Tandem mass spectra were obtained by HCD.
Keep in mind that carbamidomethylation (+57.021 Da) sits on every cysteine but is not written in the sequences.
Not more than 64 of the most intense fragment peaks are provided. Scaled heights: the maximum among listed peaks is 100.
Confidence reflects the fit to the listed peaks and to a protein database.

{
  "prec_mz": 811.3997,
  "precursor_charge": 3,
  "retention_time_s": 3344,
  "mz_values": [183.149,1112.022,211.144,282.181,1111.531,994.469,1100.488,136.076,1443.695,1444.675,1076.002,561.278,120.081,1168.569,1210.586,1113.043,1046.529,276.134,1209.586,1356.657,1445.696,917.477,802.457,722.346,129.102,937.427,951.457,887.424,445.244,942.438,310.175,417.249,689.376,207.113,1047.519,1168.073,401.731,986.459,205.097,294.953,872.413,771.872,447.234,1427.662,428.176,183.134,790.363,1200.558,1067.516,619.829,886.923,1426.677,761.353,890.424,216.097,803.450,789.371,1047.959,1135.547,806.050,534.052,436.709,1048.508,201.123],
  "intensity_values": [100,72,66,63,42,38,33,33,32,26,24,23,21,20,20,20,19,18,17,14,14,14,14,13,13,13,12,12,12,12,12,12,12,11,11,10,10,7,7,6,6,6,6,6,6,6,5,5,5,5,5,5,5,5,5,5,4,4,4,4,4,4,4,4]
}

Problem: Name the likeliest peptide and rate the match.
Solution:
- PLAYSQETVSFYEDLKNHYK, probability 99%

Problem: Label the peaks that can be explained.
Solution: immonium F at 120.08; y(1)-18 at 129.10; immonium Y at 136.08; a(2) at 183.15; int. TV at 201.12; b(2) at 211.14; int. SQ at 216.10; b(3) at 282.18; y(2) at 310.18; y(6)^2+ at 401.73; a(4) at 417.25; b(4) at 445.24; y(3) at 447.23; y(4) at 561.28; y(5) at 689.38; y(11)^2+ at 722.35; y(12)^2+ at 771.87; b(7) at 789.37; y(6) at 802.46; b(8)-18 at 872.41; y(14)^2+ at 886.92; b(8) at 890.42; y(7) at 917.48; y(15)-17^2+ at 942.44; y(16)^2+ at 994.47; y(8) at 1046.53; y(17)^2+ at 1076.00; y(18)^2+ at 1111.53; y(19)^2+ at 1168.07; y(19)^2+ 13C at 1168.57; y(9) at 1209.59; y(9) 13C at 1210.59; y(10) at 1356.66; y(11)-17 at 1426.68; y(11) at 1443.70

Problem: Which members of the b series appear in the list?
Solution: b2, b3, b4, b7 and b8.

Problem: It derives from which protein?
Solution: Multiple inositol polyphosphate phosphatase 1 (MINPP1, Q9UNW1), residues 444 to 463.

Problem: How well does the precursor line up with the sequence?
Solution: The calculated m/z equals 811.3971; accordingly, the error equals +3.2 ppm.